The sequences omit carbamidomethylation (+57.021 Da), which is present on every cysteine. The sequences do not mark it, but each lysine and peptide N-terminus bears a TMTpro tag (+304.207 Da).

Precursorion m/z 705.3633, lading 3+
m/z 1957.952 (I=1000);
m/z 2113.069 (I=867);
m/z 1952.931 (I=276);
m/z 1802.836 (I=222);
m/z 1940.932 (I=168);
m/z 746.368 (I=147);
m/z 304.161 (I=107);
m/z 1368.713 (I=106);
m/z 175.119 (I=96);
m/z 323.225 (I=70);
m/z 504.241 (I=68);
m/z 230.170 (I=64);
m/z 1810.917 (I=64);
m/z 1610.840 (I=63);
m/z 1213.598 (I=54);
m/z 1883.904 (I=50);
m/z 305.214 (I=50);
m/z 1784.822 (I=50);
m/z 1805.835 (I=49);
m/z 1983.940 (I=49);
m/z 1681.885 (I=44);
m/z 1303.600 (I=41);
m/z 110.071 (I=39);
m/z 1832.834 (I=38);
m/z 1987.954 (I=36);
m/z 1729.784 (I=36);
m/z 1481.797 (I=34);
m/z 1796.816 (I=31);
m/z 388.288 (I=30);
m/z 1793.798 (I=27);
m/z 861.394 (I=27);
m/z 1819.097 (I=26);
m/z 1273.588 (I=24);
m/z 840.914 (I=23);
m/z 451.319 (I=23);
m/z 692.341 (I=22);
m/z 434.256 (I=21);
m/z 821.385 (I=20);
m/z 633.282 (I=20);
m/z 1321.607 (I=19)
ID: EEEEKDIEAEER, confident
Calculated mass: 2113.0672 Da; Cleavages seen: 10 of 11; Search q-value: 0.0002; Protein's organism: Rattus norvegicus
Assignments: 746.368 y6 | 304.161 y2 | 1368.713 b6 | 175.119 y1 | 504.241 y4 | 1810.917 b10 | 1610.840 b8 | 305.214 whole tag | 1681.885 b9 | 1481.797 b7 | 861.394 y7 | 840.914 y11^2 | 692.341 b3 | 434.256 b1 | 821.385 b4 | 633.282 y5

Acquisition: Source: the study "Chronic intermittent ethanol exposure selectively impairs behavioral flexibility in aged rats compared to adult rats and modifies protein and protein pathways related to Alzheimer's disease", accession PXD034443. The sample is from Rattus norvegicus. Recorded for this sample: material: hippocampus; time: young adult (8 weeks old at start); tmt mix: ethanol gavage and water gavage rats; fraction: 22. Digest: trypsin. Spectra were acquired on Q Exactive HF.